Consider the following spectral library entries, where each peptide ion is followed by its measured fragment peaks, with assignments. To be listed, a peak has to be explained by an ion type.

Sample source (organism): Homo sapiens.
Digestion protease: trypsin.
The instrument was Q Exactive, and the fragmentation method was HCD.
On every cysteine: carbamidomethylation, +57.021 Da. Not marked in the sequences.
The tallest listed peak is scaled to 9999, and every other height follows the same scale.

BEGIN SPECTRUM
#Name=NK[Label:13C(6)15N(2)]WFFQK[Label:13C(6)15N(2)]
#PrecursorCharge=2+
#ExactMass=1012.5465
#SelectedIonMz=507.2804
#Ion m/z;intensity;assignment
899.5006;130;y6
763.4007;1858;y5
746.3741;520;y5-NH3
731.3702;119;b5
584.3051;457;b4
577.3218;1432;y4
567.2845;117;b4-NH3
481.2223;697;internal WFF
437.2390;618;b3
430.2541;1672;y3
423.2026;274;internal FFQ
420.2107;363;b3-NH3
419.2272;131;b3-H2O
413.2289;291;y3-NH3
283.1848;1078;y2
266.1585;2069;y2-NH3
265.1750;1150;y2-H2O
251.1593;942;b2
234.1324;1920;b2-NH3
233.1493;384;b2-H2O
159.0915;693;immonium W
155.1270;1929;y1
137.1163;9999;y1-H2O
120.0809;2766;immonium F
101.0713;1315;immonium Q
END SPECTRUM
Match confidence: secure, 99%